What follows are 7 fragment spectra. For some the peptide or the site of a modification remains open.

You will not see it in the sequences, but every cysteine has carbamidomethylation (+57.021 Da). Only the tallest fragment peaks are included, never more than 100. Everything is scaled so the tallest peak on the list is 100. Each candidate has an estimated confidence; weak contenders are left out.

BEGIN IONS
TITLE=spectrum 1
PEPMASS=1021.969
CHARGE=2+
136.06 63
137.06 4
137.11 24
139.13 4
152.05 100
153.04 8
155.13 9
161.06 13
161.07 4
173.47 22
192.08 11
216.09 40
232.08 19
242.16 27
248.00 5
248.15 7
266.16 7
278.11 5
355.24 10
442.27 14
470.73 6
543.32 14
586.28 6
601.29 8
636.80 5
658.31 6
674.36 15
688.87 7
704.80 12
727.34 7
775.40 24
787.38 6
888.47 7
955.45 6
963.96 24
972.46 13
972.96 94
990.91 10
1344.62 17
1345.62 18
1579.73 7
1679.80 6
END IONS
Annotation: y1 +K[Label:13C(6)15N(2)] 155.13, y2 +S 242.16, y3 +L 355.24, y4 +S 442.27, y5 +T 543.32, y6 +M 674.36, y7 +T 775.40, y8 +I 888.47, b2 +K[Label:13C(6)15N(2)]E 266.16, b5 +TSF 601.29, b6 +G 658.31, y1-H2O 137.11, y13-H3PO4 1344.62, y16-H3PO4 1679.80, b2-H2O 248.15, b7-H3PO4 727.34, p-H3PO4^2 972.96, y13-H3PO4 isotope 1345.62
Candidate peptides: {"K[Label:13C(6)15N(2)]ETSFGS[Phospho]SENITMTSLSK[Label:13C(6)15N(2)]": "low, 55%", "K[Label:13C(6)15N(2)]ETSFGSS[Phospho]ENITMTSLSK[Label:13C(6)15N(2)]": "low, 40%"}
The doubt is over which residue is modified.

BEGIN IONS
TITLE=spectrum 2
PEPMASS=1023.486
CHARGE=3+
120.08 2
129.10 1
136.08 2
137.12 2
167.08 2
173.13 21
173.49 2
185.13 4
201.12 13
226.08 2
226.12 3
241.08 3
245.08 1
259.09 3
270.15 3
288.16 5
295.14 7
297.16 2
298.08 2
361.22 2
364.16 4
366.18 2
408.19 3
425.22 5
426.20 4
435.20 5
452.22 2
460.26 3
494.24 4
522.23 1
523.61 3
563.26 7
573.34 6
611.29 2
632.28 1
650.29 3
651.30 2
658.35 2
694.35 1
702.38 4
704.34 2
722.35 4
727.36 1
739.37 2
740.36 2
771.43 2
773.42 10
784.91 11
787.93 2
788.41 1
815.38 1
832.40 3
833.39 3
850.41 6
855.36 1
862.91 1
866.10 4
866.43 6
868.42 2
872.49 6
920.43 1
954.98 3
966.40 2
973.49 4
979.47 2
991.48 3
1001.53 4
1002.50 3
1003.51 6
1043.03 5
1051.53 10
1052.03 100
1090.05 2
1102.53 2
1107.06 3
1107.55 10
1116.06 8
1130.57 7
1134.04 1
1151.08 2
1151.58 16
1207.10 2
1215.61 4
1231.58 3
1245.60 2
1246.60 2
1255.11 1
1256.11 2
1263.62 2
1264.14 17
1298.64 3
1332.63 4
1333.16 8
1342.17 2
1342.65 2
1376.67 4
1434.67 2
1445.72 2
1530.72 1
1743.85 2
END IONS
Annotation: y1 +R[Label:13C(6)15N(4)] 185.13, y3 +FQ 460.26, y4 +L 573.34, y5 +E 702.38, y6 +A 773.42, y7 +V 872.49, y8 +E 1001.53, y9 +E 1130.57, y10 +D 1245.60, y11 +S 1332.63, y12 +L 1445.72, y16^2 954.98, y17^2 +P 1003.51, y18^2 +P 1052.03, y19^2 +Q 1116.06, y20^2 +A 1151.58, y21^2 +Q 1215.61, y22^2 +P 1264.14, y25^2 +SSS[Phospho] 1434.67, b2 +SL 201.12, b3 +S 288.16, b9 966.40, y15-H2O^2 862.91, y18-H2O^2 1043.03, y19-H2O^2 1107.06, y19-NH3^2 1107.55, y21-NH3^2 1207.10, y23-H3PO4^2 1298.64, y24-H3PO4^2 1342.17, b3-H2O 270.15, b8-H3PO4 740.36, b9-H3PO4 868.42, b24-H3PO4^2 1256.11, a2 173.13, int(PQ) 226.12, int(EE-H2O) 241.08, int(DE) 245.08, int(EE) 259.09, int(PQA) 297.16, int(PPR[Label:13C(6)15N(4)]) 361.22, int(PQAQ) 425.22, int(PPR[Label:13C(6)15N(4)]PAE) 658.35, immonium F 120.08, y10 isotope 1246.60, y24-H3PO4^2 isotope 1342.65
Candidate peptides: {"SLSSS[Phospho]PQAQPPR[Label:13C(6)15N(4)]PAELSDEEVAELFQR[Label:13C(6)15N(4)]": "fairly high, 95%", "SLSS[Phospho]SPQAQPPR[Label:13C(6)15N(4)]PAELSDEEVAELFQR[Label:13C(6)15N(4)]": "very low, 5%"}
The doubt is over which residue is modified.
Modified residues: phosphorylation on S5, a heavy SILAC label on R12 and a heavy SILAC label on R27
Explained intensity: 65%

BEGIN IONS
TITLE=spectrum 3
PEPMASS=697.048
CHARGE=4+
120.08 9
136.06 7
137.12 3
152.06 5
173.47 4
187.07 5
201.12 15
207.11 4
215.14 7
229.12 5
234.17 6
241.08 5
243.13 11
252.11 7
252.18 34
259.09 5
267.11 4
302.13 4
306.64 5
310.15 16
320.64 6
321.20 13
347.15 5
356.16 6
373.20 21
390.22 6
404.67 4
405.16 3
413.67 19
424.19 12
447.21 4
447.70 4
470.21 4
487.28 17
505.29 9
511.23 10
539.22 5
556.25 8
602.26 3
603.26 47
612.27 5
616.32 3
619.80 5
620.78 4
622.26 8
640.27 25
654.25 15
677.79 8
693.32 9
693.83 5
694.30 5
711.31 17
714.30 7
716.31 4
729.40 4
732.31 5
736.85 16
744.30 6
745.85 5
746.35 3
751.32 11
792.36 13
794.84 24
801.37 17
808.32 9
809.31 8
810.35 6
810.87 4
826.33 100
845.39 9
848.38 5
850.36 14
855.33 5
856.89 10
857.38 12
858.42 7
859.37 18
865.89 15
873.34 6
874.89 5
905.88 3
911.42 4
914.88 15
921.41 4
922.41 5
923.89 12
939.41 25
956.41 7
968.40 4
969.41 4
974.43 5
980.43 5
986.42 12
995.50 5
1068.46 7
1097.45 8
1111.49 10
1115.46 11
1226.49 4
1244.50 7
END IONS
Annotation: y2 +PK[Label:13C(6)15N(2)] 252.18, y5 +PSS[Phospho] 603.26, y5^2 302.13, y6 +E 732.31, y7 +L 845.39, y8 +E 974.43, y9 +H 1111.49, y9^2 556.25, y11^2 +NE 677.79, y12^2 +F 751.32, y13^2 +S 794.84, y14^2 +E 859.37, y15^2 +E 923.89, y16^2 +L 980.43, b3 +TAH 310.15, b4 +N 424.19, b5 +S 511.23, b6 +E 640.27, b6^2 320.64, b7 +A 711.31, b7^2 356.16, b8 +D 826.33, b8^2 413.67, b9 +L 939.41, b9^2 470.21, b10 +E 1068.46, b13^2 +ESF 716.31, y1-H2O 137.12, y2-H2O 234.17, y3-H3PO4 321.20, y5-H3PO4 505.29, y6-H2O 714.30, y8-H2O 956.41, y13-H3PO4^2 745.85, y14-H2O^2 850.36, y15-H3PO4^2 874.89, y15-H2O^2 914.88, b6-H2O 622.26, b7-H2O^2 347.15, b8-H2O 808.32, b8-H2O^2 404.67, b8-NH3^2 405.16, b9-H2O 921.41, a6 612.27, a9 911.42, int(AD) 187.07, int(DL-CO) 201.12, int(LE-CO) 215.14, int(DL) 229.12, int(EE-H2O) 241.08, int(LE) 243.13, int(HN) 252.11, int(EE) 259.09, int(EH) 267.11, immonium F 120.08, y13-H3PO4^2 isotope 746.35, b8-H2O isotope 809.31
Candidate peptides: {"TAHNSEADLEESFNEHELEPSS[Phospho]PK[Label:13C(6)15N(2)]": "high, 98%"}
Modified residues: phosphorylation on S22 and a heavy SILAC label on K24
Explained intensity: 67%

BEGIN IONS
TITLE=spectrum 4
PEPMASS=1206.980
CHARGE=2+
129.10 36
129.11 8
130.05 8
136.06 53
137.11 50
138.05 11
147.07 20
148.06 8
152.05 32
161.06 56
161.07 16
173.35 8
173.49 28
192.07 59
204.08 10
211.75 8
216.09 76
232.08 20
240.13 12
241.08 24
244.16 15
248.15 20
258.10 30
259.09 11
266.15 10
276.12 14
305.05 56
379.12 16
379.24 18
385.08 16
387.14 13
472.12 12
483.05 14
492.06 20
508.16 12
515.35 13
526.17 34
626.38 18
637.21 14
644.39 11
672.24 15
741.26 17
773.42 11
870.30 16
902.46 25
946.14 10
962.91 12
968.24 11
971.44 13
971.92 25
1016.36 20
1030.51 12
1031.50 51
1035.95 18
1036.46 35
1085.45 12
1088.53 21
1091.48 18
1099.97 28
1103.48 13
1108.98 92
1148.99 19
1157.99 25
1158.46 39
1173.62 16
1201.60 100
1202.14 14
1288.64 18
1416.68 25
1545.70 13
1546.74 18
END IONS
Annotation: y1 +Q 147.07, y2 +E 276.12, b3 +K[Label:13C(6)15N(2)]LE 379.24, b4 +K[Label:13C(6)15N(2)] 515.35, b5 +E 644.39, b6 +E 773.42, b7 +E 902.46, b8 +E 1031.50, b9 +G 1088.53, b10 +I 1201.60, b11 +S 1288.64, b12 +Q 1416.68, b13 +E 1545.70, y1-NH3 130.05, y2-H2O 258.10, y2-NH3 259.09, y3-H2O 387.14, b5-H2O 626.38, a10 1173.62, p-H3PO4^2 1157.99
Candidate peptides: {"K[Label:13C(6)15N(2)]LEK[Label:13C(6)15N(2)]EEEEGISQES[Phospho]S[Phospho]EEEQ": "high, 98%"}
Modified residues: a heavy SILAC label on K1, a heavy SILAC label on K4, phosphorylation on S14 and phosphorylation on S15
Explained intensity: 27%

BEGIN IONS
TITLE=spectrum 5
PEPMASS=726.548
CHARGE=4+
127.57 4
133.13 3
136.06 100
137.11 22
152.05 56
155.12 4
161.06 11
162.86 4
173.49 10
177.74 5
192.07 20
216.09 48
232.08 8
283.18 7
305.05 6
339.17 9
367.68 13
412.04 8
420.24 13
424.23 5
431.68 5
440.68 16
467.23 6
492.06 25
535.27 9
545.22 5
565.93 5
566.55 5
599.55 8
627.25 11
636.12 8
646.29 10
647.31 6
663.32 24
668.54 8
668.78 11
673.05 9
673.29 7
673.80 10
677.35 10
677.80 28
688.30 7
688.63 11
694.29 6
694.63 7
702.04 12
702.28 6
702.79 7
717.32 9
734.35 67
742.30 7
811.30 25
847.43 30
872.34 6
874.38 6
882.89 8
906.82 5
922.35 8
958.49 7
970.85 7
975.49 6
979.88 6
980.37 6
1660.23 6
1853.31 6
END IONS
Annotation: y1 +K[Label:13C(6)15N(2)] 155.12, y2 +Q 283.18, y3 +H 420.24, y4 +D 535.27, y5 +Q 663.32, y6 +A 734.35, y6^2 367.68, y7 +I 847.43, y7^2 424.23, y8 +Q 975.49, b3 +K[Label:13C(6)15N(2)]SD 339.17, b5 +GA 467.23, b6 +C 627.25, b7 +D 742.30, y1-H2O 137.11, y5-NH3 646.29, y6-NH3 717.32, y8-NH3 958.49, y12-NH3^2 688.30, b8-H3PO4 811.30, b16-H3PO4^2 872.34, b18-H3PO4^2 979.88, p-H3PO4^4 702.04, p-H3PO4^4 isotope 702.28, b18-H3PO4^2 isotope 980.37
Candidate peptides: {"K[Label:13C(6)15N(2)]SDGACDS[Phospho]PSS[Phospho]DK[Label:13C(6)15N(2)]ENSSQIAQDHQK[Label:13C(6)15N(2)]": "very low, 30%", "K[Label:13C(6)15N(2)]SDGACDS[Phospho]PS[Phospho]SDK[Label:13C(6)15N(2)]ENSSQIAQDHQK[Label:13C(6)15N(2)]": "very low, 30%", "K[Label:13C(6)15N(2)]SDGACDS[Phospho]PSSDK[Label:13C(6)15N(2)]ENS[Phospho]SQIAQDHQK[Label:13C(6)15N(2)]": "very low, 15%", "K[Label:13C(6)15N(2)]SDGACDS[Phospho]PSSDK[Label:13C(6)15N(2)]ENSS[Phospho]QIAQDHQK[Label:13C(6)15N(2)]": "very low, 15%"}
The doubt is over which residue is modified.

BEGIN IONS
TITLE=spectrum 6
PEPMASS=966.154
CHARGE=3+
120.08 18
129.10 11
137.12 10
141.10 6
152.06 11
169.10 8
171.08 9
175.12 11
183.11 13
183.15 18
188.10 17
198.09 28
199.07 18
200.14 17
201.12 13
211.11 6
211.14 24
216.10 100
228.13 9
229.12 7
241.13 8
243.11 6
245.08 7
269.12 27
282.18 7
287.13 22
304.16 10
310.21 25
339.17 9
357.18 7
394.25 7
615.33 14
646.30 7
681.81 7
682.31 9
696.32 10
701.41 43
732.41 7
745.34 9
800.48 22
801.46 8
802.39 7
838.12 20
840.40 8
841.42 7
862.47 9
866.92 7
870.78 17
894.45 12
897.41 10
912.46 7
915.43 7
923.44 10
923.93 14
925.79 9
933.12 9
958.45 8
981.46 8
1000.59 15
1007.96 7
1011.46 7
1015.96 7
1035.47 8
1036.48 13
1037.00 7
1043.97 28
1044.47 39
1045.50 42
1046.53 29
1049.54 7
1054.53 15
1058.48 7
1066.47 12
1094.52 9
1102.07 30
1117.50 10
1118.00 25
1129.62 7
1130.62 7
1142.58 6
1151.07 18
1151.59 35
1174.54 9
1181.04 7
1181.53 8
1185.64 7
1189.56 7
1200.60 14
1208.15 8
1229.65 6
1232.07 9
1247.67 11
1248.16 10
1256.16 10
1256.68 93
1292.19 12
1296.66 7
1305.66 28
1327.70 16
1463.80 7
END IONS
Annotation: y6 701.41, y7 +V 800.48, y9 +SI 1000.59, y10 +E 1129.62, y18^2 1094.52, y19^2 +I 1151.07, y20^2 +V 1200.60, y22^2 +PL 1305.66, y22^3 870.78, y23^3 +A 894.45, b2 +NT 216.10, b3 +A 287.13, y1-H2O 137.12, y12-H3PO4 1327.70, y13-H3PO4 1463.80, y13-H3PO4^2 732.41, y14-NH3^2 841.42, y19-H3PO4^2 1102.07, y20-H3PO4^2 1151.59, y21-H3PO4^2 1208.15, y22-H3PO4^2 1256.68, y22-H2O^2 1296.66, y23-H3PO4^2 1292.19, b2-H2O 198.09, b2-NH3 199.07, b3-H2O 269.12, b19-H3PO4^2 1049.54, b22-H3PO4^2 1229.65, a2 188.10, int(AP-CO) 141.10, int(AP) 169.10, int(SI-H2O) 183.11, int(PL-CO) 183.15, int(SI) 201.12, int(PL) 211.14, int(APL) 282.18, int(PLV) 310.21, y10 isotope 1130.62
Candidate peptides: {"NTAPLVICSELHK[Label:13C(6)15N(2)]S[Phospho]EESIVPR[Label:13C(6)15N(4)]PEGK[Label:13C(6)15N(2)]": "high, 98%"}
Modified residues: a heavy SILAC label on K13, phosphorylation on S14, a heavy SILAC label on R21 and a heavy SILAC label on K25
Explained intensity: 52%

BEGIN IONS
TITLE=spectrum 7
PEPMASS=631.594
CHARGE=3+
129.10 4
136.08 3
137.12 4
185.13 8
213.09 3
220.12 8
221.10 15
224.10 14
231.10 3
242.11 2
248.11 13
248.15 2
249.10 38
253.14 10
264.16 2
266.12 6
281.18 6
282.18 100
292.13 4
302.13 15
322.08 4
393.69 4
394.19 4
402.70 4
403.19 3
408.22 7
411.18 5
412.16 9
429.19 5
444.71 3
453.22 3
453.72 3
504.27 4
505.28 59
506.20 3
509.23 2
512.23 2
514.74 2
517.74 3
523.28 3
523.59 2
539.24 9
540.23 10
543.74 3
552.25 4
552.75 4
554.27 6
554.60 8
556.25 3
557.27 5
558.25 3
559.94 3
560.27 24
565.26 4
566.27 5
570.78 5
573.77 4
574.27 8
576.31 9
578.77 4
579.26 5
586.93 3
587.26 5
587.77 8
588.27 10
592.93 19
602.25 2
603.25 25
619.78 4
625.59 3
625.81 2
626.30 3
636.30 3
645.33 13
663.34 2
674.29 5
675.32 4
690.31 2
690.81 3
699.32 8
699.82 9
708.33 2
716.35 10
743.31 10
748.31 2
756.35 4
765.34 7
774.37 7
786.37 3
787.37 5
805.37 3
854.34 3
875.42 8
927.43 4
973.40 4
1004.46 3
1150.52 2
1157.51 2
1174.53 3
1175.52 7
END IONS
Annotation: y1 +R[Label:13C(6)15N(4)] 185.13, y2 +P 282.18, y4 +GS[Phospho] 506.20, y5 +P 603.25, y5^2 302.13, y6 +A 674.29, b2 +QH 266.12, b3 +Y 429.19, y4-H3PO4 408.22, y5-H3PO4 505.28, y5-H3PO4^2 253.14, y6-H3PO4 576.31, y7-H3PO4 663.34, y7-H2O 743.31, y9-H3PO4 973.40, y11-H3PO4^2 619.78, y13-H3PO4^2 765.34, b2-H2O 248.11, b2-NH3 249.10, b3-H2O 411.18, b3-NH3 412.16, b4-H2O 539.24, b4-NH3 540.23, b6-NH3 805.37, b6-H2O^2 402.70, b6-NH3^2 403.19, b7-H3PO4^2 453.22, b8-H3PO4^2 517.74, p-H2O^3 625.59, int(YQ) 292.13, int(PGS[Phospho]) 322.08, immonium Y 136.08
Candidate peptides: {"QHYQK[Label:13C(6)15N(2)]ET[Phospho]ESAPGS[Phospho]PR[Label:13C(6)15N(4)]": "fairly high, 85%", "QHYQK[Label:13C(6)15N(2)]ETES[Phospho]APGS[Phospho]PR[Label:13C(6)15N(4)]": "very low, 15%"}
The doubt is over which residue is modified.
Modified residues: a heavy SILAC label on K5, phosphorylation on T7, phosphorylation on S13 and a heavy SILAC label on R15
Explained intensity: 53%

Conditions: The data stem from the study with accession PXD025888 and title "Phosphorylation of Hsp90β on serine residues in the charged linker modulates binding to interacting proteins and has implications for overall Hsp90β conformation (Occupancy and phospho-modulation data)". The sample was prepared from Homo sapiens. The spectra were recorded on Orbitrap Fusion.